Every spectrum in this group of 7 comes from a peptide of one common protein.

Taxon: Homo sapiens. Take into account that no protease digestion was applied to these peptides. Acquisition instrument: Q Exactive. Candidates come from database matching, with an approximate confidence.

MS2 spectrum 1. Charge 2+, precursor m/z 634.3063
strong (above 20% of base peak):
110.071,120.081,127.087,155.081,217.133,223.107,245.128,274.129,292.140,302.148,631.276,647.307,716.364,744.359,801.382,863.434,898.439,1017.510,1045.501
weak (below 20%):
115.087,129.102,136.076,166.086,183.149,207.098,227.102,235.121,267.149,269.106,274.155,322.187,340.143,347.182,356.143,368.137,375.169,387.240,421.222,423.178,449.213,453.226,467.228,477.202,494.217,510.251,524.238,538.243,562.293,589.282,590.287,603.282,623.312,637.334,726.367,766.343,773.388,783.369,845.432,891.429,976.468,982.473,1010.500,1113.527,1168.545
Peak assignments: 120.081 -> F immonium, 801.382 -> b(8), 1017.510 -> a(10), 110.071 -> H immonium, 631.276 -> b(6), 744.359 -> b(7), 217.133 -> int(PF-CO), 155.081 -> b(2), 127.087 -> a(2), 1045.501 -> b(10), 274.129 -> b(3)-H2O, 716.364 -> a(7), 223.107 -> y(2), 292.140 -> b(3), 245.128 -> int(PF), 302.148 -> int(GPF), 898.439 -> b(9), 773.388 -> a(8), 340.143 -> int(HMA), 603.282 -> a(6), 1113.527 -> y(10), 494.217 -> b(5), 783.369 -> b(8)-H2O, 467.228 -> y(4), 477.202 -> int(HMAH), 976.468 -> y(9), 235.121 -> int(PH), 453.226 -> int(MAHL), 269.106 -> int(HM), 423.178 -> b(4), 637.334 -> y(6), 845.432 -> y(8), 322.187 -> int(AHL)
Possible sequences:
1. GPHMAHLGPFFG 99%

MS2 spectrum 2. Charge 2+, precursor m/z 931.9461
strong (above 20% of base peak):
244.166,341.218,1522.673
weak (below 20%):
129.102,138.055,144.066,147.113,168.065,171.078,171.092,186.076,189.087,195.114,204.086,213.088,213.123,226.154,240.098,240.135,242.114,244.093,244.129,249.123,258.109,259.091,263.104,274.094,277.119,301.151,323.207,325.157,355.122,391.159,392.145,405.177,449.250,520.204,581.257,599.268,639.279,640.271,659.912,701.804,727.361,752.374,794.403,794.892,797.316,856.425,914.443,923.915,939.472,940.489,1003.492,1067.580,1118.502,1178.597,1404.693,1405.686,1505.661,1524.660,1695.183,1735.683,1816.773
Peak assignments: 341.218 -> y(3), 1522.673 -> b(12), 244.166 -> y(2), 129.102 -> y(1)-H2O, 939.472 -> y(8), 599.268 -> int(PKEED), 226.154 -> y(2)-H2O, 520.204 -> b(4), 277.119 -> b(2), 249.123 -> a(2), 147.113 -> y(1), 1067.580 -> y(9), 323.207 -> y(3)-H2O, 244.093 -> int(QD), 405.177 -> b(3), 1178.597 -> y(10)-H2O, 258.109 -> int(EQ), 391.159 -> int(QDF), 392.145 -> int(DFE), 213.088 -> int(DP), 240.098 -> int(EQ-H2O), 195.114 -> int(PP), 259.091 -> int(EE), 263.104 -> int(DF)
Possible sequences:
1. FEQDFEKPKEEDPPK 99%

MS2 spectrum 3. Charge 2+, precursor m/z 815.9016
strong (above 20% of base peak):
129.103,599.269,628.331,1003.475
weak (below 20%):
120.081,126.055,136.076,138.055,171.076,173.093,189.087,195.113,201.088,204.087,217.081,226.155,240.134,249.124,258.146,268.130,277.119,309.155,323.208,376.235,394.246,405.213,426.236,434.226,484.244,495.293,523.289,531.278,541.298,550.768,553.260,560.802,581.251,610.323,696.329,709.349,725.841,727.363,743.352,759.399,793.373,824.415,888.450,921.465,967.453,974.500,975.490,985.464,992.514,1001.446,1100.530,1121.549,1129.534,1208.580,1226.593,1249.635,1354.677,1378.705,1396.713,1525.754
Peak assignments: 628.331 -> y(6), 1003.475 -> b(8), 599.269 -> int(PKEED), 226.155 -> int(KP), 1226.593 -> y(11), 323.208 -> int(PPK), 523.289 -> int(PPKAE), 985.464 -> b(8)-H2O, 120.081 -> F immonium, 531.278 -> y(5), 249.124 -> a(2), 1396.713 -> b(12), 240.134 -> int(EK-H2O), 1100.530 -> b(9), 277.119 -> b(2), 1525.754 -> b(13), 394.246 -> int(PPKA), 1354.677 -> y(12), 610.323 -> y(6)-H2O, 434.226 -> y(4), 201.088 -> int(AE), 888.450 -> b(7), 217.081 -> y(2)-H2O, 1378.705 -> b(12)-H2O, 759.399 -> b(6), 426.236 -> int(PKAE), 195.113 -> int(PP), 743.352 -> y(7), 484.244 -> int(PKEE), 1208.580 -> y(11)-H2O, 550.768 -> b(9)++, 1129.534 -> y(10), 405.213 -> b(3), 1001.446 -> y(9), 258.146 -> int(EK), 173.093 -> int(AE-CO)
Possible sequences:
1. FEKPKEEDPPKAES 99%

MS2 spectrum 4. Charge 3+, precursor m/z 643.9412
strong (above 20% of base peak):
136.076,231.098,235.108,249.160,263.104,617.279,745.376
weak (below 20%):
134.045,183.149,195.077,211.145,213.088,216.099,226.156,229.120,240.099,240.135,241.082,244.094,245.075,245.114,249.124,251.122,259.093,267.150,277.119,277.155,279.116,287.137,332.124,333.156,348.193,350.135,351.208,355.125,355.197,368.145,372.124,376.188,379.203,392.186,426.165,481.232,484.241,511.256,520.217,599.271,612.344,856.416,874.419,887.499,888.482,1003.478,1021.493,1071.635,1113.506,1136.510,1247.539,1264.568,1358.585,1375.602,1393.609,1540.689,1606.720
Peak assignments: 617.279 -> y(5), 745.376 -> y(6), 231.098 -> a(2), 1136.510 -> y(9), 241.082 -> b(2)-H2O, 259.093 -> b(2), 1247.539 -> y(10)-NH3, 1021.493 -> y(8), 1375.602 -> y(11)-H2O, 874.419 -> y(7), 372.124 -> b(3)-H2O, 520.217 -> y(4), 245.075 -> y(2)-H2O, 1540.689 -> y(12), 134.045 -> y(1), 1264.568 -> y(10), 856.416 -> y(7)-H2O, 1393.609 -> y(11), 484.241 -> int(PKEE), 1003.478 -> y(8)-H2O, 355.197 -> int(EKP), 599.271 -> y(5)-H2O
Possible sequences:
1. EEMFEQDFEKPKEED 99%

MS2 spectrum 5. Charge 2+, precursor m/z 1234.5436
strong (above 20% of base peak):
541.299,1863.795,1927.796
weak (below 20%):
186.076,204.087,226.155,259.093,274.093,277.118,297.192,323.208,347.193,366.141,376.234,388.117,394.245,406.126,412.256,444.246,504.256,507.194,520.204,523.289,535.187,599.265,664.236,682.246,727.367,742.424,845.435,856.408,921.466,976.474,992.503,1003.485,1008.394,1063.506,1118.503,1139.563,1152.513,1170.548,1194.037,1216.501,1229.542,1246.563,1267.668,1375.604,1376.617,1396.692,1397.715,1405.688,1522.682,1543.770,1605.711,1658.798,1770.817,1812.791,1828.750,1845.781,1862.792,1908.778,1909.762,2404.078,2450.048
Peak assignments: 541.299 -> y(5), 1863.795 -> b(15)-CH4SO, 1927.796 -> b(15), 323.208 -> int(PPK), 388.117 -> b(3)-H2O, 1139.563 -> y(10), 444.246 -> y(4), 226.155 -> int(KP), 1543.770 -> y(13), 1267.668 -> y(11), 1658.798 -> y(14), 599.265 -> int(PKEED), 406.126 -> b(3), 394.245 -> int(PPKA), 1396.692 -> y(12), 347.193 -> y(3), 520.204 -> int(FEQD), 259.093 -> b(2), 535.187 -> b(4)-H2O, 523.289 -> y(5)-H2O, 664.236 -> b(5)-H2O, 297.192 -> int(PKA), 1152.513 -> b(19)-NH3++, 277.118 -> int(FE), 1008.394 -> b(8)-CH4SO, 682.246 -> b(5)
Possible sequences:
1. EEM(ox)FEQDFEKPKEEDPPKAE 99%

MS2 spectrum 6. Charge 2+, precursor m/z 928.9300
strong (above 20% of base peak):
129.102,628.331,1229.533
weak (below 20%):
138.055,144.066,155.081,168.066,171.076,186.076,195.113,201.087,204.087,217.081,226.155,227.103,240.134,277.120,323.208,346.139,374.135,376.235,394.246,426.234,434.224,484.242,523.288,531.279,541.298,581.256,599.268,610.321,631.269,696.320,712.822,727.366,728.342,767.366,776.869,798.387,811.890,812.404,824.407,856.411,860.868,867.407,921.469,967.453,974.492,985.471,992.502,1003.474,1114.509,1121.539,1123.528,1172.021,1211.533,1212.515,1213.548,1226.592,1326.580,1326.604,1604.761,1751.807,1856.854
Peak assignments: 628.331 -> y(6), 1229.533 -> b(10), 1856.854 -> precursor, 323.208 -> int(PPK), 226.155 -> int(KP), 599.268 -> int(PKEED), 1226.592 -> y(11), 523.288 -> int(PPKAE), 531.279 -> y(5), 1604.761 -> b(14)-H2O, 374.135 -> b(3), 856.411 -> b(7), 277.120 -> int(FE), 394.246 -> int(PPKA), 610.321 -> y(6)-H2O, 811.890 -> b(14)++, 1212.515 -> b(10)-NH3, 1751.807 -> b(15), 1114.509 -> b(9), 434.224 -> y(4), 967.453 -> b(8)-H2O, 346.139 -> a(3), 985.471 -> b(8), 1211.533 -> b(10)-H2O, 1326.580 -> b(11), 426.234 -> int(PKAE), 696.320 -> int(PKEEDP), 631.269 -> b(5), 195.113 -> int(PP), 867.407 -> b(15)-H2O++, 217.081 -> y(2)-H2O, 484.242 -> int(PKEE), 767.366 -> b(13)-H2O++, 201.087 -> int(AE)
Possible sequences:
1. (pyro)-QDFEKPKEEDPPKAES 99%

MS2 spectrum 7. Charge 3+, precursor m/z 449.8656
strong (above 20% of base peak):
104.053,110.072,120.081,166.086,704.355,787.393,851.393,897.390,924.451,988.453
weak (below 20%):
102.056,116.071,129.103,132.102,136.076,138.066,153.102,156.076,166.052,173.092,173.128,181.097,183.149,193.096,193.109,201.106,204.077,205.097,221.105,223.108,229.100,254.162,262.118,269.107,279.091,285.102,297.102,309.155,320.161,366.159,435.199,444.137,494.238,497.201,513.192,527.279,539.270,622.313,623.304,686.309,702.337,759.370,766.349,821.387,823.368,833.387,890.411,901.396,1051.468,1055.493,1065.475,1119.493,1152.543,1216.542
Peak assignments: 704.355 -> y(6), 120.081 -> F immonium, 104.053 -> M immonium, 924.451 -> y(8)-CH4SO, 110.072 -> H immonium, 787.393 -> y(7)-CH4SO, 988.453 -> y(8), 897.390 -> b(7), 166.086 -> y(1), 851.393 -> y(7), 201.106 -> a(2), 269.107 -> int(MH), 366.159 -> int(PMH), 1152.543 -> y(10)-CH4SO, 320.161 -> y(3), 1119.493 -> y(9), 1055.493 -> y(9)-CH4SO, 766.349 -> int(PMHM(ox)PR), 205.097 -> y(2)-H2O, 833.387 -> b(7)-CH4SO, 1216.542 -> y(10), 285.102 -> int(HM(ox)), 229.100 -> b(2), 223.108 -> y(2), 254.162 -> int(PR), 513.192 -> int(PMHM(ox)), 497.201 -> b(4)
Possible sequences:
1. MPMHM(ox)PRMPGF 98%

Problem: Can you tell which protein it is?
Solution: Enamelin (ENAM, Q9NRM1).

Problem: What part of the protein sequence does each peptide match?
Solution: MPMHMPRMPGF (40-50), GPHMAHLGPFFG (68-79), EEMFEQDFEKPKEED (217-231), EEMFEQDFEKPKEEDPPKAE (217-236), FEQDFEKPKEEDPPK (220-234), QDFEKPKEEDPPKAES (222-237), FEKPKEEDPPKAES (224-237).

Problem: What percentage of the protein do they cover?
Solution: 4% coverage, from 44 of 1142 residues.